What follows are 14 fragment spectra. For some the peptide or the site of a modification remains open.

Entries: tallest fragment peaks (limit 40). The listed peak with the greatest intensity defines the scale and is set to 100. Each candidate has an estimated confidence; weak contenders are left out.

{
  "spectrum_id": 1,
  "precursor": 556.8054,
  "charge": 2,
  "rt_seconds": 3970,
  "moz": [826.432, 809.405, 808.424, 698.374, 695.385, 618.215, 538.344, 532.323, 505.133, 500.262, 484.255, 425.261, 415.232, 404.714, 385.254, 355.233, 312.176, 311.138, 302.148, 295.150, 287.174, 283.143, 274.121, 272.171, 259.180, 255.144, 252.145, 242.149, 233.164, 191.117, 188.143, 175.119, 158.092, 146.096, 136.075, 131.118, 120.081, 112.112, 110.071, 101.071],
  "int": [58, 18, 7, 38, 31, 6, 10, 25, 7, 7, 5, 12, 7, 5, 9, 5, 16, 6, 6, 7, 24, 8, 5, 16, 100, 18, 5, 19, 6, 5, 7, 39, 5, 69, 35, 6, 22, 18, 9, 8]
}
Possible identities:
#1 (+26)-LFQC(cam)LLHR (toss-up, 55%)
Assignments: 101.071 = imm(Q), 110.071 = imm(H), 112.112 = a1, 120.081 = imm(F), 158.092 = y1-NH3, 175.119 = y1, 259.180 = a2, 274.121 = int C(cam)L, 287.174 = b2, 295.150 = y2-NH3, 312.176 = y2, 415.232 = b3, 425.261 = y3, 538.344 = y4, 698.374 = y5, 809.405 = y6-NH3, 826.432 = y6

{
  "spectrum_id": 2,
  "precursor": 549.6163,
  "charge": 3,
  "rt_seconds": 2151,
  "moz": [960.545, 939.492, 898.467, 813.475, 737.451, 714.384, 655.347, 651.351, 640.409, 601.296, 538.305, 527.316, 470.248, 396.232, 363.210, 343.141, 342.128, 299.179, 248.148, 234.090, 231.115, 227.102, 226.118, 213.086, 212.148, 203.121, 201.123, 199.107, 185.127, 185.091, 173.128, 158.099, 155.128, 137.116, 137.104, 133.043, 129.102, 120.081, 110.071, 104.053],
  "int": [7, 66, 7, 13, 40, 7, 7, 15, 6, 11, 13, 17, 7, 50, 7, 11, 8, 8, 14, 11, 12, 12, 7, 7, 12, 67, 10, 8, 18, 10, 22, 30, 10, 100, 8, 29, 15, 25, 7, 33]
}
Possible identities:
#1 MVDPEK(+8)PQLGMIDR(+10) (near certain, 99%)
Assignments: 104.053 = imm(M), 185.127 = y1, 203.121 = a2, 231.115 = b2, 342.128 = int DPE, 363.210 = int PEK(+8), 470.248 = y8 2+, 538.305 = y9 2+, 601.296 = y5, 651.351 = y11 2+, 714.384 = y6, 939.492 = y8

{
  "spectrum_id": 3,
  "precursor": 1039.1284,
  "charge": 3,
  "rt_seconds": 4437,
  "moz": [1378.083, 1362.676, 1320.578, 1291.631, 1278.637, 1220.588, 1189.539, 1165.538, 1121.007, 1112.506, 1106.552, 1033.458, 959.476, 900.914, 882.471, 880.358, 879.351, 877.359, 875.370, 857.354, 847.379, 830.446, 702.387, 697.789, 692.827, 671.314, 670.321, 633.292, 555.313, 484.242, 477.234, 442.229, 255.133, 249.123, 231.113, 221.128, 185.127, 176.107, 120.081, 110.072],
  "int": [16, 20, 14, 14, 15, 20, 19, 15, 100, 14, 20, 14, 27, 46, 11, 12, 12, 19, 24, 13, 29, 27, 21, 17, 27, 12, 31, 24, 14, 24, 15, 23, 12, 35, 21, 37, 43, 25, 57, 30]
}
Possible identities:
#1 FTLDC(cam)THPVEDGIM(diox)DAANFEQFLQER (long shot, 35%)
Assignments: 110.072 = imm(H), 120.081 = imm(F), 221.128 = a2, 231.113 = b2-H2O, 249.123 = b2, 477.234 = b4, 847.379 = a7, 857.354 = b7-H2O, 875.370 = b7, 900.914 = y15 2+, 1033.458 = prec-NH3 3+, 1112.506 = y19-NH3 2+, 1121.007 = y19 2+, 1189.539 = y20 2+

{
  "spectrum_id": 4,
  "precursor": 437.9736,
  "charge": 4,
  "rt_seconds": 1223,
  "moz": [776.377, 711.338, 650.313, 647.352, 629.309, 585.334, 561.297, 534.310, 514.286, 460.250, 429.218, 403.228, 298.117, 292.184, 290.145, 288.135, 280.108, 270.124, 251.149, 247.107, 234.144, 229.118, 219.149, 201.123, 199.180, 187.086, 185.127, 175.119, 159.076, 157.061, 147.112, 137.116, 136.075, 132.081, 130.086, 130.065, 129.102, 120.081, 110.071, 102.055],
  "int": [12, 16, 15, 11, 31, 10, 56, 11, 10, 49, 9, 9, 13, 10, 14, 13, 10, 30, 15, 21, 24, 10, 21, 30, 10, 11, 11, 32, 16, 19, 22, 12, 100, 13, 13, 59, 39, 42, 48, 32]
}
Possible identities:
#1 VEYSEEE(cam)LKTHISK (long shot, 10%)
#2 VEYSEE(cam)ELKTHISK (long shot, 10%)
#3 VEYSE(cam)EELKTHISK (long shot, 10%)
#4 VEYSEEELK(cam)THISK (long shot, 5%)
The peaks do not settle the modification site.
Assignments, assuming the first: 102.055 = imm(E), 110.071 = imm(H), 129.102 = y1-H2O, 130.086 = y1-NH3, 136.075 = imm(Y), 147.112 = y1, 201.123 = a2, 229.118 = b2, 234.144 = y2, 585.334 = y5

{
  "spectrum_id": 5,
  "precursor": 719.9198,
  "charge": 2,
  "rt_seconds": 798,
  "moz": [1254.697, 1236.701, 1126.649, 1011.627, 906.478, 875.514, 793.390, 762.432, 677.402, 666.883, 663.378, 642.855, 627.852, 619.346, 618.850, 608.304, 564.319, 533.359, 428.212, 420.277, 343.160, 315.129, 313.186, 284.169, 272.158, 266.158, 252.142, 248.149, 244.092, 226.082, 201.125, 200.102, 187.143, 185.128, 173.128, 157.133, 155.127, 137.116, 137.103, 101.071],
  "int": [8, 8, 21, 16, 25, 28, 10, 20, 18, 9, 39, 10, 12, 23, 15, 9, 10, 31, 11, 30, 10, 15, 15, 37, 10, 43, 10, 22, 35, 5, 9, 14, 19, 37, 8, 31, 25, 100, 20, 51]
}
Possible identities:
#1 IAQDK(+8)LNDIK(+8)EK(+8) (near certain, 99%)
Assignments: 101.071 = imm(Q), 137.116 = y1-H2O, 155.127 = y1, 157.133 = a2, 185.128 = b2, 200.102 = int AQ, 244.092 = int QD, 252.142 = int DK(+8), 266.158 = y2-H2O, 284.169 = y2, 313.186 = b3, 315.129 = int AQD, 343.160 = int LND, 420.277 = y3, 428.212 = b4, 533.359 = y4, 564.319 = b5, 618.850 = y10-H2O 2+, 619.346 = y10-NH3 2+, 627.852 = y10 2+, 642.855 = b11 2+, 663.378 = y11 2+, 677.402 = b6, 762.432 = y6, 875.514 = y7, 906.478 = b8, 1011.627 = y8, 1126.649 = y9, 1236.701 = y10-H2O, 1254.697 = y10

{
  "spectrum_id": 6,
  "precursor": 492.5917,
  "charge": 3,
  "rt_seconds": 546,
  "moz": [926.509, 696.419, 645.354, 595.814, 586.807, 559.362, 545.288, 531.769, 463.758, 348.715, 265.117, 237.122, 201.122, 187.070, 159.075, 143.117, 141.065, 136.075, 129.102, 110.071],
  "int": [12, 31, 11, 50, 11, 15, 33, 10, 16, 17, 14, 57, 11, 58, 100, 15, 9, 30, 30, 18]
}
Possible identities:
#1 DAVTYTEHAK(cam)RK (toss-up, 60%)
#2 DAVTYTEH(cam)AKRK (long shot, 10%)
The peaks do not settle the modification site.
Assignments, assuming the first: 110.071 = imm(H), 129.102 = y1-H2O, 136.075 = imm(Y), 159.075 = a2, 187.070 = b2, 201.122 = int VT, 237.122 = int TY-CO, 265.117 = int TY, 348.715 = y5 2+, 463.758 = y7 2+, 545.288 = y8 2+, 559.362 = y4, 586.807 = y9-H2O 2+, 595.814 = y9 2+, 645.354 = y10 2+, 696.419 = y5, 926.509 = y7

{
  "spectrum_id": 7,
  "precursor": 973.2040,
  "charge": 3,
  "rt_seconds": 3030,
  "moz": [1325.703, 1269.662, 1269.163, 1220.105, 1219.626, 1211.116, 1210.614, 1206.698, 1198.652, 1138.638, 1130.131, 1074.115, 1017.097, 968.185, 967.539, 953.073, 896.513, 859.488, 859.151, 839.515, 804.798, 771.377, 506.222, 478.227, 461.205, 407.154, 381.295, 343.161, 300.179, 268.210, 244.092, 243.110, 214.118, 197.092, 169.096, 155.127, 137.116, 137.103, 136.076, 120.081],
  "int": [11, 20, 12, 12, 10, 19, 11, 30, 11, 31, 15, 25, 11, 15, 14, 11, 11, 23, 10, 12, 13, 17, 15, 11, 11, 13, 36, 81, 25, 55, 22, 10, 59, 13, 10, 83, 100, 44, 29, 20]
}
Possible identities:
#1 VNEYK(+8)ENQNIAYVSLR(+10)PAQTTVLIK(+8) (near certain, 99%)
Assignments: 136.076 = imm(Y), 137.116 = y1-H2O, 155.127 = y1, 169.096 = int PA, 197.092 = b2-NH3, 214.118 = b2, 243.110 = int NQ, 244.092 = int NE, 268.210 = y2, 300.179 = int YK(+8), 343.161 = b3, 381.295 = y3, 407.154 = int NEY, 478.227 = a4, 506.222 = b4, 771.377 = b6, 839.515 = y15 2+, 859.151 = y22 3+, 859.488 = y22 3+ M+1, 953.073 = y17 2+, 967.539 = prec-NH3 3+, 1017.097 = y18 2+, 1074.115 = y19 2+, 1130.131 = y20-NH3 2+, 1138.638 = y20 2+, 1206.698 = y21 2+, 1210.614 = b21-H2O 2+, 1211.116 = b21-NH3 2+, 1219.626 = b21 2+, 1269.163 = b22 2+, 1269.662 = b22 2+ M+1, 1325.703 = b23 2+

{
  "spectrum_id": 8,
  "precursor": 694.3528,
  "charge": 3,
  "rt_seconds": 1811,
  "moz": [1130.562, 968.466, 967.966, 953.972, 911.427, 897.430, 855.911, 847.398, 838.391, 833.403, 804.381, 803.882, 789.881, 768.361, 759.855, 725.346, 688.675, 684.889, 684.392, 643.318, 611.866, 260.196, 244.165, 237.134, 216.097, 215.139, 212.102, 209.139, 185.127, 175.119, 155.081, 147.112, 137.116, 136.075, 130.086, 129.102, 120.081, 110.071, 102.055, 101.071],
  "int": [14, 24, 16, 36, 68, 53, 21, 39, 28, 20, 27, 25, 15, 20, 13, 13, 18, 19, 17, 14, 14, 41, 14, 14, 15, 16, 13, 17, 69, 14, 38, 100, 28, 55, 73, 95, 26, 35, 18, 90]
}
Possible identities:
#1 NRE(cam)ELGFRPEYSASQLK (long shot, 10%)
#2 NREELGFRPE(cam)YSASQLK (long shot, 10%)
#3 NREE(cam)LGFRPEYSASQLK (long shot, 10%)
The peaks do not settle the modification site.
Assignments, assuming the first: 101.071 = imm(Q), 102.055 = imm(E), 120.081 = imm(F), 129.102 = y1-H2O, 130.086 = y1-NH3, 136.075 = imm(Y), 147.112 = y1, 216.097 = int SQ, 260.196 = y2, 643.318 = b10 2+, 688.675 = prec-NH3 3+, 759.855 = b12-NH3 2+, 768.361 = b12 2+, 803.882 = b13 2+, 804.381 = b13 2+ M+1, 838.391 = b14-H2O 2+, 847.398 = b14 2+, 897.430 = y15-NH3 2+, 911.427 = b15 2+, 967.966 = b16 2+, 968.466 = b16 2+ M+1

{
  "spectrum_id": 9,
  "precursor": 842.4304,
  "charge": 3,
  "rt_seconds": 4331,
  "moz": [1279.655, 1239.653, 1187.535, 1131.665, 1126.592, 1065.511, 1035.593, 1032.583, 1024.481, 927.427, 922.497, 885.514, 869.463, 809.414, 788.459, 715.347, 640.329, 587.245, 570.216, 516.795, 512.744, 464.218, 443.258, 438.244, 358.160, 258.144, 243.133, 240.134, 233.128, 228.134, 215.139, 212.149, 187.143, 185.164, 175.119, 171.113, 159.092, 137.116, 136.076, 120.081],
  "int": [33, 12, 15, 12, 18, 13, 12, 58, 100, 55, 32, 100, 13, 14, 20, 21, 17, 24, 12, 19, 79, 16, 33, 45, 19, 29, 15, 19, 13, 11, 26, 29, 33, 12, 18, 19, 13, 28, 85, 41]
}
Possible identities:
#1 LGSLVDEFK(+8)ELVYPPDYNPEGK(+8) (very likely, 90%)
Assignments: 120.081 = imm(F), 136.076 = imm(Y), 137.116 = y1-H2O, 171.113 = b2, 212.149 = y2, 215.139 = int EL-CO, 240.134 = b3-H2O, 243.133 = int EL, 258.144 = b3, 438.244 = y4, 464.218 = y8 2+, 512.744 = y9 2+, 587.245 = int PPDYN, 715.347 = y6, 927.427 = y8, 1024.481 = y9, 1126.592 = b10, 1187.535 = y10, 1239.653 = b11

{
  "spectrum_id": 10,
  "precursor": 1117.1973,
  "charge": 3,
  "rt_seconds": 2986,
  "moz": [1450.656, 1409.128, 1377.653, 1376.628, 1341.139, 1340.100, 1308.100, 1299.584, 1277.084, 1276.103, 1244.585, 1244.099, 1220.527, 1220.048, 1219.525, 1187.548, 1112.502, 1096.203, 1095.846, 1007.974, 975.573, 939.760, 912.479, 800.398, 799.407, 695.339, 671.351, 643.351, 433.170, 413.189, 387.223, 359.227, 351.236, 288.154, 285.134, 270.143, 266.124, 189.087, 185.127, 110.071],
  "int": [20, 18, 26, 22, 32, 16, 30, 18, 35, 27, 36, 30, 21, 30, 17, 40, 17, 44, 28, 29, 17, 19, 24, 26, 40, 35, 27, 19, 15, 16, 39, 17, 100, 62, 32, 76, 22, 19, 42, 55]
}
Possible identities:
#1 TSVVFHQLGTAM(ox)PMSVEEGPEC(cam)QGPVVDR(+10)R(+10) (toss-up, 50%)
#2 TSVVFHQLGTAMPM(ox)SVEEGPEC(cam)QGPVVDR(+10)R(+10) (long shot, 35%)
The peaks do not settle the modification site.
Assignments, assuming the first: 110.071 = imm(H), 185.127 = y1, 189.087 = b2, 266.124 = int HQ, 270.143 = b3-H2O, 285.134 = int FH, 288.154 = b3, 351.236 = y2, 359.227 = a4, 387.223 = b4, 413.189 = int FHQ, 643.351 = a6, 671.351 = b6, 695.339 = y12 2+, 799.407 = b7, 1244.099 = y23-CH4SO 2+, 1276.103 = y23 2+

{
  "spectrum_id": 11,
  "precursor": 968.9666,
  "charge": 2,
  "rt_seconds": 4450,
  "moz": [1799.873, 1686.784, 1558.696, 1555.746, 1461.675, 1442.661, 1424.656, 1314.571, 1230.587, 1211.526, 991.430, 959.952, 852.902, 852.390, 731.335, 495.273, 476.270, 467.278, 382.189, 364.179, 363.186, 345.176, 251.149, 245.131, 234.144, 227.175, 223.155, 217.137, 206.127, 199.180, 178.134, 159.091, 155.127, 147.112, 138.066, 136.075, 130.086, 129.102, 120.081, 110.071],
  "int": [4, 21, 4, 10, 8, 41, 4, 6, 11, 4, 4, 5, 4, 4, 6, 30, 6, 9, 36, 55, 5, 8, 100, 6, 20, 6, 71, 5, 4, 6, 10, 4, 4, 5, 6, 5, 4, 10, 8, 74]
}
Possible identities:
#1 HLMLPDFDLLEDIESK plus a sodium ion in place of a proton (+21.982 Da), site not determined (very likely, 90%)
Assignments: 110.071 = imm(H), 120.081 = imm(F), 129.102 = y1-H2O, 130.086 = y1-NH3, 147.112 = y1, 199.180 = int LL-CO, 217.137 = int LM-CO, 223.155 = a2, 227.175 = int LL, 234.144 = y2, 245.131 = int LM, 251.149 = b2, 345.176 = y3-H2O, 363.186 = y3, 364.179 = b3-H2O, 382.189 = b3, 467.278 = a4, 476.270 = y4, 495.273 = b4, 731.335 = b12 2+, 991.430 = b8, 1230.587 = y10, 1424.656 = y12-H2O, 1442.661 = y12, 1461.675 = b12, 1555.746 = y13, 1686.784 = y14, 1799.873 = y15

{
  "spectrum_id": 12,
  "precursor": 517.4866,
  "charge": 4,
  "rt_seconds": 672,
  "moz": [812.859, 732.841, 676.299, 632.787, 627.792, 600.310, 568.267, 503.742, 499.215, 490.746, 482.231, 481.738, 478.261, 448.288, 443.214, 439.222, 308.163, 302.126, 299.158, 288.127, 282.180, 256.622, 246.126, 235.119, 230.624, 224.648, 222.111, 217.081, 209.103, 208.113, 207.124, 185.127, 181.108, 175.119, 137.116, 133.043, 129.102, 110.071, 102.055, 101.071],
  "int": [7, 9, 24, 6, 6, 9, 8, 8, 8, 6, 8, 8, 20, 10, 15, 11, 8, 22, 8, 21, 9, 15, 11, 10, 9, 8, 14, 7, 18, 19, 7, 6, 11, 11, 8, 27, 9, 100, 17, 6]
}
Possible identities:
#1 HAPHC(cam)LSEEEGEQDR(+10)PR(+10) (near certain, 99%)
Assignments: 101.071 = imm(Q), 102.055 = imm(E), 110.071 = imm(H), 133.043 = imm(C(cam)), 181.108 = a2, 185.127 = y1, 207.124 = int PH-CO, 209.103 = b2, 217.081 = int SE, 222.111 = b4 2+, 224.648 = y3 2+, 235.119 = int PH, 282.180 = y2, 302.126 = b5 2+, 439.222 = y7 2+, 443.214 = b4, 448.288 = y3, 503.742 = y8 2+, 568.267 = y9 2+, 632.787 = y10 2+, 676.299 = y11 2+, 732.841 = y12 2+, 812.859 = y13 2+

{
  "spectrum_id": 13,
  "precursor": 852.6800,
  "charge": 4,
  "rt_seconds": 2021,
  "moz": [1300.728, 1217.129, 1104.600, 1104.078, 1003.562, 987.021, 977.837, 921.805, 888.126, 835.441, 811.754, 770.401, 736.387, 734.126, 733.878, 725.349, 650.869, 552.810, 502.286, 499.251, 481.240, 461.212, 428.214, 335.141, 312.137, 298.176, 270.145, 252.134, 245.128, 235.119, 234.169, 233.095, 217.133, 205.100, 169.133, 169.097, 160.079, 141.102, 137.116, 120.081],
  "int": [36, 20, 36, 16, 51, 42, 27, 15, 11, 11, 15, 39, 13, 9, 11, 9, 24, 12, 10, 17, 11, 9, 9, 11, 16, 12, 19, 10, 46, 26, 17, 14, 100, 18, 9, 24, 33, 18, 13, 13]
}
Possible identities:
#1 MTPFPATSAAPEPHPSTSTAQPVTPK(+8)PTSQATR(+10) (very likely, 90%)
Assignments: 120.081 = imm(F), 141.102 = int PA-CO, 169.097 = int PA, 205.100 = a2, 217.133 = int PF-CO, 233.095 = b2, 234.169 = int PK(+8), 235.119 = int PH, 245.128 = int PF, 252.134 = int PAT-H2O, 270.145 = int PAT, 298.176 = int PVT, 312.137 = b3-H2O, 428.214 = int PATSA, 461.212 = int PEPH, 499.251 = int PATSAA, 502.286 = y9 2+, 552.810 = y10 2+, 650.869 = y12 2+, 736.387 = y21 3+, 770.401 = y7, 811.754 = y23 3+, 888.126 = y26 3+, 921.805 = y27 3+, 977.837 = y29 3+, 987.021 = y19 2+, 1003.562 = y9, 1104.078 = y21 2+, 1104.600 = y10, 1217.129 = y23 2+, 1300.728 = y12

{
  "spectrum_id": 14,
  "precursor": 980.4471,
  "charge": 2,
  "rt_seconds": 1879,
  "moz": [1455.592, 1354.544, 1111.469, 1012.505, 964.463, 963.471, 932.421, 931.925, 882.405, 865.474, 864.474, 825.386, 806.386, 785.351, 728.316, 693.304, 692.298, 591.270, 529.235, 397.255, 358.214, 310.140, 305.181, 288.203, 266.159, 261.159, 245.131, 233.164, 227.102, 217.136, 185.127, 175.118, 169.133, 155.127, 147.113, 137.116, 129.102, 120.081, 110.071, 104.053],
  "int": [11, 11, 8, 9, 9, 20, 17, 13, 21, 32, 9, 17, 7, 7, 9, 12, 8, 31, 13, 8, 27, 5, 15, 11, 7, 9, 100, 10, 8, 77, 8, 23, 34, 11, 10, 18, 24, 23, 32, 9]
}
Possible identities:
#1 IMLFTNEDNPH(cam)GNDSAK (likely, 65%)
#2 IMLFTNEDNPHGND(cam)SAK (long shot, 5%)
The peaks do not settle the modification site.
Assignments, assuming the first: 104.053 = imm(M), 110.071 = imm(H), 120.081 = imm(F), 129.102 = y1-H2O, 147.113 = y1, 217.136 = a2, 233.164 = int LF-CO, 245.131 = b2, 261.159 = int LF, 305.181 = y3, 358.214 = b3, 591.270 = y6, 728.316 = y13 2+, 785.351 = y7, 882.405 = y8, 1111.469 = y10, 1354.544 = y12, 1455.592 = y13

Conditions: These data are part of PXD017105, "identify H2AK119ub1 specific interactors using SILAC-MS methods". Species of origin: Homo sapiens. Sample conditions: strain: HEK293T; material: nuclear extract pull-down; extract: mononucleosome pull-down, in-gel digest; bait: H2AK119ub1 mononucleosome and unmodified H2A mononucleosome mixed. Cleavage enzyme: trypsin. Precursors were fragmented using HCD; instrument: Q Exactive.